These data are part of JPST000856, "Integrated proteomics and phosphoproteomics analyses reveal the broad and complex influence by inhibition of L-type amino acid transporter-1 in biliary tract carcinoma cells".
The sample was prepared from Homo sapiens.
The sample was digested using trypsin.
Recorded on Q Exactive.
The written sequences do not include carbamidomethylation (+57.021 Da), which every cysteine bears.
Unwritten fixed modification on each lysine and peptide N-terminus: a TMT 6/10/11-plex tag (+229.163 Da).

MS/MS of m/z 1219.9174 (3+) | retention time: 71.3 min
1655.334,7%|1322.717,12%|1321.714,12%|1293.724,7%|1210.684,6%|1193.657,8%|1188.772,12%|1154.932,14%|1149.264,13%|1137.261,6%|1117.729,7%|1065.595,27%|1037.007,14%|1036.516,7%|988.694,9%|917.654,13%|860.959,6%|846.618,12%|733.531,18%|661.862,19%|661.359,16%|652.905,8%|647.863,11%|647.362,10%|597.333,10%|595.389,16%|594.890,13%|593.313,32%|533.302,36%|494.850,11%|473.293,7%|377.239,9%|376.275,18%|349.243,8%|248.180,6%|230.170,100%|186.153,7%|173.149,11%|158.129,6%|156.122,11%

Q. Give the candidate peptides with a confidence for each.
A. FTDKDQQPS(+79.97)GS(+79.97)EGEDDDAEAALKK
Estimated probability: 99%

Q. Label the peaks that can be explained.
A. 230.170 is intact tag | 349.243 is a1 | 376.275 is y1 | 377.239 is b1 | 473.293 is internal DK | 494.850 is y5++ | 533.302 is b5++ | 593.313 is b3 | 594.890 is y7++ | 595.389 is y7++ isotope | 597.333 is b6++ | 661.359 is b7++ | 661.862 is b7++ isotope | 733.531 is y2 | 846.618 is y3 | 917.654 is y4 | 988.694 is y5 | 1065.595 is b5 | 1117.729 is y6 | 1188.772 is y7 | 1193.657 is b6 | 1293.724 is a7 | 1321.714 is b7 | 1322.717 is b7 isotope

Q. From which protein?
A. THUMP domain-containing protein 1 (THUMPD1, Q9NXG2), residues 78 to 101.

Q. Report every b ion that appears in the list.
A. b1, b3, b5, b6 and b7.

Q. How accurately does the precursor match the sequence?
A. That is an error of -0.1 ppm, since the calculated m/z is 1219.9175.

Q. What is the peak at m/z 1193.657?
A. m/z 1193.657 is assigned as b6, that is, the first 6 residues (FTDKDQ), charge 1+.